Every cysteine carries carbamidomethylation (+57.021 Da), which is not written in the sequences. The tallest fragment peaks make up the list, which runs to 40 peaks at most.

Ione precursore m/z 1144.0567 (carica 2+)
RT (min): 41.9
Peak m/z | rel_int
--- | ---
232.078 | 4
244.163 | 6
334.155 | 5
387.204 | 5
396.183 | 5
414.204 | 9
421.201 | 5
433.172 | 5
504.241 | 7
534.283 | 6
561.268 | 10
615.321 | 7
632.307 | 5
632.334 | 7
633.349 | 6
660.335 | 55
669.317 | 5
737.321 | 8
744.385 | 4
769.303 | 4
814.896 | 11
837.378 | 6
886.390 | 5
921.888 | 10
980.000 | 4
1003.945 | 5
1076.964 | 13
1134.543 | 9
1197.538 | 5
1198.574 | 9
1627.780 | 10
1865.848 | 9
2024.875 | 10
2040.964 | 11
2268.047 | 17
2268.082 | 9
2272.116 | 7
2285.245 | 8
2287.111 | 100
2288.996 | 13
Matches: {"FVEQGVPSVFLM(+15.99)TGFQNGGEK": "90%"}
Modifications: oxidation on M12; Calculated monoisotopic mass: 2286.0991 Da; Error: -0.1 ppm; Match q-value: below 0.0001; Protein's organism: Caulobacter vibrioides; Precursor neutral mass: 2286.099 Da
Peaks accounted for: 504.24: b4; 561.27: b5; 632.31: y6; 660.34: b6; 1197.54: y11; 1627.78: y15; 2040.96: y19; 2287.11: parent

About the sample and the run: Source species: Caulobacter vibrioides NA1000. Recorded for this sample: strain: NA1000; material: whole cells. Digestion protease: trypsin. Mass spectrometer used: timsTOF Pro.